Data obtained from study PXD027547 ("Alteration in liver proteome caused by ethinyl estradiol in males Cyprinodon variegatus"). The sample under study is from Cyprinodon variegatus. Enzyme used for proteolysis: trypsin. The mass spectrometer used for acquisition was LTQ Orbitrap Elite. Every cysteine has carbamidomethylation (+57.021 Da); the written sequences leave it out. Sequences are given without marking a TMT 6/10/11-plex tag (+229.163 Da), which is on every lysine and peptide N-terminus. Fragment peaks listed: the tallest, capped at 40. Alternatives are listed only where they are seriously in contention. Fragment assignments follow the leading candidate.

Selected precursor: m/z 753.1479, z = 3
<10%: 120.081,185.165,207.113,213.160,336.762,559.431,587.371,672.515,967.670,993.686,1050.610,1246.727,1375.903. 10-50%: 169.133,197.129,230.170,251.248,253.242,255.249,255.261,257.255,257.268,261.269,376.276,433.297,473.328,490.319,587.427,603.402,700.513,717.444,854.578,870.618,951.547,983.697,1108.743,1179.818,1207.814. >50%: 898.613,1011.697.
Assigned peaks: 120.081 (imm F), 169.133 (int PV-CO), 197.129 (int PV), 230.170 (whole tag), 376.276 (y1), 433.297 (y2), 490.319 (y3), 559.431 (a1), 587.427 (b1), 603.402 (y4), 672.515 (a2), 700.513 (b2), 717.444 (y5), 870.618 (a4), 898.613 (b4), 951.547 (y7), 983.697 (a5), 993.686 (b5-H2O), 1011.697 (b5), 1050.610 (y8), 1108.743 (b6), 1179.818 (a7), 1207.814 (b7), 1246.727 (y10), 1375.903 (b9-H2O)
Leading candidate: KIPTLPVVSFNIGGK (99%)
Chemical formula: C98[13C]12H184N21[15N]3O25
Precursor mass error: +1.8 ppm
Backbone bonds with an ion: 12 of 14
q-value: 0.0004
Source protein: Cathepsin D-like (A0A3Q2FFH7)
Protein positions: 318-332
Precursor neutral mass: 2256.422 Da
Order not shown by the fragments: P3-T4, S9-F10